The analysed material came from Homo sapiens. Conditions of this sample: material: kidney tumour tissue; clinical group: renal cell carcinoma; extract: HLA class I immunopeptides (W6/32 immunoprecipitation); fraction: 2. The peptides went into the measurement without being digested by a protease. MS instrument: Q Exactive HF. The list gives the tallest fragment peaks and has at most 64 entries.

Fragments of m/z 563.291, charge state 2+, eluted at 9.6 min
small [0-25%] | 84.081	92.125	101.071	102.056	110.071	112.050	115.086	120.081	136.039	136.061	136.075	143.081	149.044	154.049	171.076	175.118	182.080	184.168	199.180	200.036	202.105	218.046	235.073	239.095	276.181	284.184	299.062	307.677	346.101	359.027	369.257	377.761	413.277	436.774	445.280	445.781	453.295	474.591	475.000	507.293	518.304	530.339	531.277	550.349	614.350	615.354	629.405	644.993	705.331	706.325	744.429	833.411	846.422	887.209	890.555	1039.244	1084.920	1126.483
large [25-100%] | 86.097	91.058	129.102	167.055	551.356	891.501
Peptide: SM(ox)FDVQVKR (probable, 90%)
PTMs: oxidation on M2
Molecular formula: C48H80N14O15S
Calculated monoisotopic mass: 1124.5648 Da
Bond coverage: 5 of 8
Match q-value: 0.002
Species: Homo sapiens
Measured neutral mass: 1124.567 Da
Stretches of unproven order: S1-M2, Q6-K8
Annotation: 84.081 immonium K-17; 101.071 immonium Q; 120.081 immonium F; 171.076 b2-64; 175.118 y1; 235.073 b2; 530.339 y4; 629.405 y5; 744.429 y6; 891.501 y7